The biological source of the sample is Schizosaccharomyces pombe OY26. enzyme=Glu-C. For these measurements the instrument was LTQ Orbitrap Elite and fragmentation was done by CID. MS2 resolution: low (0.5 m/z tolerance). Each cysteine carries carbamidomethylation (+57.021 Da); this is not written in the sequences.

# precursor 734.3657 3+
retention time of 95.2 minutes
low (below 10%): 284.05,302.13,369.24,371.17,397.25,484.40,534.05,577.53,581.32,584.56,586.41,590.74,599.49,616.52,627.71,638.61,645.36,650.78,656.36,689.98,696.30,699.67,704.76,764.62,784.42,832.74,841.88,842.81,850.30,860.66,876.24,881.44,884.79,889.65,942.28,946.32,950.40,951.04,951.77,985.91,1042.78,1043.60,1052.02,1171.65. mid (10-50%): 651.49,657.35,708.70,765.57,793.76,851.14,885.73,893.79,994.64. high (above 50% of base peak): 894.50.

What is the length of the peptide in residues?
Peptide length = 20 residues.

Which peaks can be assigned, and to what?
b3-H2O at 284.05, b3 at 302.13, y10²⁺ at 577.53, a7 at 645.36, y11²⁺ at 650.78, y18-H2O³⁺ or y18-NH3³⁺ at 657.35, y12²⁺ at 708.70, y14²⁺ at 793.76, y15²⁺ at 850.30, y16²⁺ at 893.79, y17²⁺ at 950.40

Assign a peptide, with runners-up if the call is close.
VDSLSNGIDFSSSITRARFE
Match confidence: very strong